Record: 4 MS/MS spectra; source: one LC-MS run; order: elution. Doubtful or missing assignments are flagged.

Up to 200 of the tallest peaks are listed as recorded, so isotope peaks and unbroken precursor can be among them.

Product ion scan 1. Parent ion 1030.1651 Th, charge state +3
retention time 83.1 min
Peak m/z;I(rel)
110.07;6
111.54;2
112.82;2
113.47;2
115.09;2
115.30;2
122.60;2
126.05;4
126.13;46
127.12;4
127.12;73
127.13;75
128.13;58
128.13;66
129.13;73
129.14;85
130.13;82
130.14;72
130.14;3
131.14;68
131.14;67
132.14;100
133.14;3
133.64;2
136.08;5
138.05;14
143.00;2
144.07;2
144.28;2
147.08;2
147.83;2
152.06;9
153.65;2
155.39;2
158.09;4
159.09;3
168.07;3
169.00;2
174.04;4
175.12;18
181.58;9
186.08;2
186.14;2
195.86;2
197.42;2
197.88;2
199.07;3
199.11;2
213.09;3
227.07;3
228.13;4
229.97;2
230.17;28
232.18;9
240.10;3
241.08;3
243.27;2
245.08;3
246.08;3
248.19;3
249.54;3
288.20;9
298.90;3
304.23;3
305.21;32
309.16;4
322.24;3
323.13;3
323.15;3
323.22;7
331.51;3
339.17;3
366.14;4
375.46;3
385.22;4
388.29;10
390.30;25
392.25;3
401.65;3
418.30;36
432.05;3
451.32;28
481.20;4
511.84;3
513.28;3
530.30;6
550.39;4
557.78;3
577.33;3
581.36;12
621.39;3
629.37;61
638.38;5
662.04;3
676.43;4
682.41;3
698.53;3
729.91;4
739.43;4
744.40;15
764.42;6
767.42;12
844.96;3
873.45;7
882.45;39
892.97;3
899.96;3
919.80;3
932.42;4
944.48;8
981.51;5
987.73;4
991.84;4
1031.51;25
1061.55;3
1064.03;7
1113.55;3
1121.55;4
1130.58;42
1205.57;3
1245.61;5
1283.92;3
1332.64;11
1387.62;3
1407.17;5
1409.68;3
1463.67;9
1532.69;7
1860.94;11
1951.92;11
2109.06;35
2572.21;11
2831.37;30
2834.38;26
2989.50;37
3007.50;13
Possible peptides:
* (+304.21)-IYGEN(+0.98)GS(+79.97)K(+304.21)SMSDVSAEDVQNLR (confidence 90%)
Molecular formula: C114[13C]14H209N30[15N]4O49PS
Calculated monoisotopic mass: 3087.4717 Da
Intensity explained: 73%
Observed mass: 3087.473 Da
Peak annotations:
reporter ion	126.13
reporter ion	127.12
reporter ion	127.12
reporter ion	127.13
reporter ion	128.13
reporter ion	128.13
reporter ion	129.13
reporter ion	129.14
reporter ion	130.13
reporter ion	130.14
reporter ion	130.14
reporter ion	131.14
reporter ion	131.14
reporter ion	132.14
reporter ion	133.14
imm(Y)	136.08
y1-NH3	158.09
y1	175.12
int EN(+0.98)-H2O	227.07
int VQ	228.13
int EN(+0.98)	245.08
y2	288.20
intact tag	305.21
y3-NH3	385.22
a1	390.30
b1	418.30
y4-NH3	513.28
y4	530.30
b2	581.36
y5	629.37
b3	638.38
a4	739.43
y6	744.40
b9-H3PO4++	764.42
b4	767.42
y7	873.45
b5	882.45
y8	944.48
y10-NH3	1113.55
y10	1130.58
y20-H3PO4++	1205.57
y11	1245.61
y12	1332.64
y13	1463.67
y14-H2O	1532.69
b12-H3PO4	1860.94
y17-H3PO4	2109.06

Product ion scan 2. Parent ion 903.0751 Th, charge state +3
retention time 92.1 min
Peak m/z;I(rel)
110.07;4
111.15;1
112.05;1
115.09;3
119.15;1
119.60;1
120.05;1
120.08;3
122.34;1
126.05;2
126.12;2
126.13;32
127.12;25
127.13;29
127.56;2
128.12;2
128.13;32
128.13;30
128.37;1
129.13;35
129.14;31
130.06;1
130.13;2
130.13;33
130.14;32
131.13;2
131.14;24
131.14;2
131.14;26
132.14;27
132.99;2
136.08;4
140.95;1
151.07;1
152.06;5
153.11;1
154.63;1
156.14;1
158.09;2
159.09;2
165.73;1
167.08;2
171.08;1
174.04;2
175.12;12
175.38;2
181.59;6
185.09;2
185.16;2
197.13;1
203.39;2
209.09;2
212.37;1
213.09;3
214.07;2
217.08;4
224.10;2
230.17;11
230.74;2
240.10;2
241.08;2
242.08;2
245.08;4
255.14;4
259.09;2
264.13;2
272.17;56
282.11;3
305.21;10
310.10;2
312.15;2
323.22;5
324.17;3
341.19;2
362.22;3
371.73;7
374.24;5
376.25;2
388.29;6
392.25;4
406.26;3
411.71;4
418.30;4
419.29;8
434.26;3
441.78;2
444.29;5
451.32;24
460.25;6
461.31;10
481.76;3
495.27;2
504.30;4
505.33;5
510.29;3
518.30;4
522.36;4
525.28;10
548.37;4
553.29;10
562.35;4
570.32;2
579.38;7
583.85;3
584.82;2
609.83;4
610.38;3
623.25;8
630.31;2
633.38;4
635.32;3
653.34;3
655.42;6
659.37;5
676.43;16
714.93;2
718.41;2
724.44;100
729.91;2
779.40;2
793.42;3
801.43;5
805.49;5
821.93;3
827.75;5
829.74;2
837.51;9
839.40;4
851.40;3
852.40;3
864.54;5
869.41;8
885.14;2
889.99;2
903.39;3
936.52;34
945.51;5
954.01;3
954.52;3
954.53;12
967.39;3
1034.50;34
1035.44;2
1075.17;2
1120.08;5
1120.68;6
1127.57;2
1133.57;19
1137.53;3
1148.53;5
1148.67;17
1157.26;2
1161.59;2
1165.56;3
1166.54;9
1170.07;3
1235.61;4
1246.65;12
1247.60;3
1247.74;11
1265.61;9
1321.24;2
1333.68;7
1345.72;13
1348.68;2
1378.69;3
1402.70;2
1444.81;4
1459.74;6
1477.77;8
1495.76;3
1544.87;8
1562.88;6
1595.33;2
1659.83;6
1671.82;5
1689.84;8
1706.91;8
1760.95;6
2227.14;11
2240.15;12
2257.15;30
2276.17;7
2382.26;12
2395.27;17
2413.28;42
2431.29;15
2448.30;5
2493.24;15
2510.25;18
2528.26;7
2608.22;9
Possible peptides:
* (+304.21)-RPPS(+79.97)PDVIVLS(+79.97)DSEQPSS(+79.97)PR (confidence 95%)
* (+304.21)-RPPS(+79.97)PDVIVLS(+79.97)DSEQPS(+79.97)SPR (confidence 5%)
Positional isomers that this scan does not fully resolve.
Molecular formula: C100[13C]7H179N28[15N]2O45P3
Calculated monoisotopic mass: 2706.2029 Da
Intensity explained: 51%
Observed mass: 2706.203 Da
Peak annotations for the leading candidate:
reporter ion	126.12
reporter ion	126.13
reporter ion	127.12
reporter ion	127.13
reporter ion	128.12
reporter ion	128.13
reporter ion	128.13
reporter ion	129.13
reporter ion	129.14
reporter ion	130.13
reporter ion	130.13
reporter ion	130.14
reporter ion	131.13
reporter ion	131.14
reporter ion	131.14
reporter ion	131.14
reporter ion	132.14
y1-NH3	158.09
y1	175.12
y2-NH3	255.14
y2	272.17
intact tag	305.21
int PDV	312.15
y3-H3PO4	341.19
b4++	411.71
b1	461.31
b7-H3PO4++	518.30
y5-H3PO4	525.28
y5	623.25
y6-H3PO4	653.34
b3	655.42
b4-H3PO4	724.44
b10++	729.91
b12-H3PO4++	821.93
y8-H3PO4	869.41
b6-H3PO4	936.52
y8	967.39
b6	1034.50
b7	1133.57
b8-H3PO4	1148.67
b8	1246.65
b9-H3PO4	1247.74
b9	1345.72

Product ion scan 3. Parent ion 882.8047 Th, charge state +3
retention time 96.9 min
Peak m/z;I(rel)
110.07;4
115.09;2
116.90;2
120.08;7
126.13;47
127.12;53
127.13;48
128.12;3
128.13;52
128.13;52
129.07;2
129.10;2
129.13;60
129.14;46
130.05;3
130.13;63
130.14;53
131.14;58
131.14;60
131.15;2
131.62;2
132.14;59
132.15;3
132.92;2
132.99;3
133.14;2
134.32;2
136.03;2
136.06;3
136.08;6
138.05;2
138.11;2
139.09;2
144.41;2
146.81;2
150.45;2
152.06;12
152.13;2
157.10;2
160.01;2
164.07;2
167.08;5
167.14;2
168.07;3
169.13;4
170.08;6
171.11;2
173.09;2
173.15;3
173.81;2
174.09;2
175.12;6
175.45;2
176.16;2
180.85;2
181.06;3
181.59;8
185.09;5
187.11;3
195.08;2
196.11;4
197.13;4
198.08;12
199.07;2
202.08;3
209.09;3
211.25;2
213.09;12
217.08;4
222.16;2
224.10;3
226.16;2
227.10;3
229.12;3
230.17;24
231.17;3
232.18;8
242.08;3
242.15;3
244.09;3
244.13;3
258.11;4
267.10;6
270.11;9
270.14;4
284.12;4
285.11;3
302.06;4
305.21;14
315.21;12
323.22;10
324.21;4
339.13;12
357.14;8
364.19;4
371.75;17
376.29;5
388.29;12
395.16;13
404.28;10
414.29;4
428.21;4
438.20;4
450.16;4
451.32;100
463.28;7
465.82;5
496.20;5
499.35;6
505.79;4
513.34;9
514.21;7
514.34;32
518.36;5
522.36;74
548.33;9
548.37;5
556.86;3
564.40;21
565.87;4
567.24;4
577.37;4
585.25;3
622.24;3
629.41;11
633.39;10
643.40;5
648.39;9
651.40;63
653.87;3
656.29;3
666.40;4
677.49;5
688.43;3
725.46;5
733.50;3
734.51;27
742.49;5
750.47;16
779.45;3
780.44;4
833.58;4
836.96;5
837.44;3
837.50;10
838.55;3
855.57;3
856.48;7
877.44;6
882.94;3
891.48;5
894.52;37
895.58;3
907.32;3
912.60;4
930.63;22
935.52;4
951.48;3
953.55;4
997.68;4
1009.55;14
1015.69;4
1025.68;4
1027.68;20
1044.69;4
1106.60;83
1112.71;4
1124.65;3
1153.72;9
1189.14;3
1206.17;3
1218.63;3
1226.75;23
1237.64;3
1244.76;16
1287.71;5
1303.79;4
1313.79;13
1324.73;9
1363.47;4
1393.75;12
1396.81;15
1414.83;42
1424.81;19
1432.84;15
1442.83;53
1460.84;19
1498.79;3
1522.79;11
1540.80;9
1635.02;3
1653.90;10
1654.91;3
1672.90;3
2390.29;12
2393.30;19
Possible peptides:
* (+304.21)-VRS(+79.97)LLGLSNSEPN(+0.98)GSVEAK(+304.21) (confidence 90%)
Molecular formula: C98[13C]14H191N26[15N]4O40P
Calculated monoisotopic mass: 2645.3923 Da
Intensity explained: 63%
Observed mass: 2645.392 Da
Peak annotations:
reporter ion	126.13
reporter ion	127.12
reporter ion	127.13
reporter ion	128.12
reporter ion	128.13
reporter ion	128.13
reporter ion	129.13
reporter ion	129.14
reporter ion	130.13
reporter ion	130.14
reporter ion	131.14
reporter ion	131.14
reporter ion	132.14
reporter ion	132.15
reporter ion	133.14
int LG	171.11
int SN-CO	174.09
int PN(+0.98)-CO	185.09
int SV	187.11
int SE-H2O	199.07
int SN	202.08
int EP-H2O	209.09
int PN(+0.98)	213.09
int SE	217.08
y1++	226.16
int EP	227.10
int VE	229.12
int GSV	244.13
int PN(+0.98)G	270.11
intact tag	305.21
b3-H3PO4++	315.21
int PN(+0.98)GS	357.14
b3++	364.19
b4-H3PO4++	371.75
a1	376.29
b1	404.28
y1	451.32
b6++	505.79
b7-H3PO4++	513.34
y2	522.36
b8-H3PO4++	556.86
int PN(+0.98)GSVE	585.25
b3-H3PO4	629.41
y3-H2O	633.39
y3	651.40
b9-H2O++	653.87
b4-H3PO4	742.49
y4	750.47
y5	837.50
b5-H3PO4	855.57
y6	894.52
b6-H3PO4	912.60
b5	953.55
y7	1009.55
b7-H3PO4	1025.68
y8	1106.60
b8-H3PO4	1112.71
b9-H3PO4	1226.75
b10-H3PO4	1313.79
b9	1324.73
b10-H2O	1393.75
b11-H3PO4	1442.83
b11-H2O	1522.79
b11	1540.80

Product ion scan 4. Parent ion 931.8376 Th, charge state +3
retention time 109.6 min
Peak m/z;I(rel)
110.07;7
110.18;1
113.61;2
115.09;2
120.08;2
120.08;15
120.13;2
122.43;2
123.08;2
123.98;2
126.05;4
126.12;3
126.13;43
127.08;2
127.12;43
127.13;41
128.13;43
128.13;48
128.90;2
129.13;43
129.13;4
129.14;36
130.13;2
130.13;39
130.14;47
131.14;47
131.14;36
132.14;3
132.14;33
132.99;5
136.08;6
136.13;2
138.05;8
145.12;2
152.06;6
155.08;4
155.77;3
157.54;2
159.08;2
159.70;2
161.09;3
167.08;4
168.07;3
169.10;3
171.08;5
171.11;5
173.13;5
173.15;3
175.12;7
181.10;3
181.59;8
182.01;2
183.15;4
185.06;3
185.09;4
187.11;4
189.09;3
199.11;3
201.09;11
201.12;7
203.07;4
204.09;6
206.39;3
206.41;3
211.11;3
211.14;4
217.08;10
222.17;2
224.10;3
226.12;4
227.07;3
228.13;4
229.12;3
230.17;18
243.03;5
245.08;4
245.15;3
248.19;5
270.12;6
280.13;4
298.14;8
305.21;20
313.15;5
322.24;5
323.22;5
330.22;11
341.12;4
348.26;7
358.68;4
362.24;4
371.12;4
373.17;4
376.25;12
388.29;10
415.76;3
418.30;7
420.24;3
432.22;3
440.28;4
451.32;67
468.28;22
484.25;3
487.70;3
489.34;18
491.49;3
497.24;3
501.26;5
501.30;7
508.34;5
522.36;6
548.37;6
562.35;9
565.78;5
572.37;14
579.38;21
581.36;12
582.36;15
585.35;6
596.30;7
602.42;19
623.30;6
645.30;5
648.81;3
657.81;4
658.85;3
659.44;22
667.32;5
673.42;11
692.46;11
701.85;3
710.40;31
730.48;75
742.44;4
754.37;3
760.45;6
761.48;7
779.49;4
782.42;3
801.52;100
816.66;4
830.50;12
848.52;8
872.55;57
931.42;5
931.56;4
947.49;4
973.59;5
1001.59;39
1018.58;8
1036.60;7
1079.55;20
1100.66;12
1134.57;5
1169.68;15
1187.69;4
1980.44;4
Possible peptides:
* (+304.21)-AILGAAAEVSLSDGVSTS(+79.97)SLQK(+304.21) as its M+1 isotope (confidence 60%)
* (+304.21)-AILGAAAEVSLSDGVSTSS(+79.97)LQK(+304.21) as its M+1 isotope (confidence 20%)
* (+304.21)-AILGAAAEVSLSDGVS(+79.97)TSSLQK(+304.21) as its M+1 isotope (confidence 15%)
* (+304.21)-AILGAAAEVSLSDGVST(+79.97)SSLQK(+304.21) as its M+1 isotope (confidence 5%)
Positional isomers that this scan does not fully resolve.
Observed mass: 2792.491 Da (M+1 peak)
Peak annotations for the leading candidate:
reporter ion	126.12
reporter ion	126.13
reporter ion	127.12
reporter ion	127.13
reporter ion	128.13
reporter ion	128.13
reporter ion	129.13
reporter ion	129.13
reporter ion	129.14
reporter ion	130.13
reporter ion	130.13
reporter ion	130.14
reporter ion	131.14
reporter ion	131.14
reporter ion	132.14
reporter ion	132.14
int ST-CO	161.09
int VS-H2O	169.10
int ST-H2O	171.08
int LG	171.11
int SL-CO	173.13
int SD-H2O	185.06
int VS	187.11
int ST	189.09
int AE	201.09
int SL	201.12
int SD	203.07
int EV-H2O	211.11
int EV	229.12
intact tag	305.21
a1	348.26
int LSDG	373.17
b1	376.25
y1	451.32
b2	489.34
y2-NH3	562.35
y2	579.38
b3	602.42
b4	659.44
y3	692.46
b5	730.48
y4-H2O	761.48
y4	779.49
b6	801.52
y5-H3PO4	848.52
b7	872.55
a8	973.59
b8	1001.59
y7-H3PO4	1036.60
b9	1100.66
y7	1134.57
b10-H2O	1169.68
b10	1187.69

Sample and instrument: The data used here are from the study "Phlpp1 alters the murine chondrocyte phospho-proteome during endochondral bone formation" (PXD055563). This one is from Mus musculus. Experimental condition: material: chondrocytes; extract: phosphopeptide enriched (Fe-NTA); fraction: 04. The proteins underwent trypsin digestion. Instrument = Orbitrap Fusion Lumos.